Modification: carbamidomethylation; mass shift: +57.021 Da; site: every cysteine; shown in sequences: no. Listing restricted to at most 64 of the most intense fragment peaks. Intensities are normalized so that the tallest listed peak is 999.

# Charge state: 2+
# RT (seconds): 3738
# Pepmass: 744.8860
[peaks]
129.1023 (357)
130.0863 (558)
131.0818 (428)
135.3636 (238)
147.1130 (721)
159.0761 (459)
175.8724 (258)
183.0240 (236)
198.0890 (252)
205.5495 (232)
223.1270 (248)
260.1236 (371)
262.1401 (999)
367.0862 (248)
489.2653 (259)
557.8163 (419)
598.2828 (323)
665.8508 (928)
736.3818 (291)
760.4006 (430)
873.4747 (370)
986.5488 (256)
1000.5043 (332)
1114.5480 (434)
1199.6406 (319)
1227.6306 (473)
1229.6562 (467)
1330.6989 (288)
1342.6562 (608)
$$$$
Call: SATDQLLRDNIDK - 99%
Theoretical neutral mass: 1487.7580 Da | Error: -0.4 ppm | Intensity explained: 85% | Source protein: Enhancer of mRNA-decapping protein 4 isoform X1 (LOC113501101, A0A7E5WB31) | Location: 1028-1040 | Protein's organism: Trichoplusia ni | Measured neutral mass: 1487.757 Da | Residues the ladder does not order: S1-A2, R8-D9
Annotated peaks:
ion	m/z
y1	147.11
y2	262.14
y4	489.27
y6	760.40
y7	873.47
y8	986.55
y9^2	557.82
y10	1229.66
y11	1330.70
y11^2	665.85
b2	159.08
b3	260.12
b9	1000.50
b10	1114.55
b11	1227.63
b12	1342.66
y1-H2O	129.10
y1-NH3	130.09
b6-H2O	598.28
a2	131.08
a11	1199.64
prec-NH3^2	736.38

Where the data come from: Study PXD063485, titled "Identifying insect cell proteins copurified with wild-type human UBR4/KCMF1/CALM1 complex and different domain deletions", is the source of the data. Sample origin: Trichoplusia ni. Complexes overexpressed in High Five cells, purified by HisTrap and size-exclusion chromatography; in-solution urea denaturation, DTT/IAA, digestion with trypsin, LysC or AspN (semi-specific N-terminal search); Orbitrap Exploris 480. Conditions of this sample: strain: High Five cells; material: purified recombinant human UBR4/KCMF1/CALM1 complex with copurified insect proteins; extract: HisTrap affinity and size-exclusion purification. Proteins were cut into peptides with trypsin. The mass spectrometer used was Orbitrap Exploris 480, with HCD as the fragmentation method.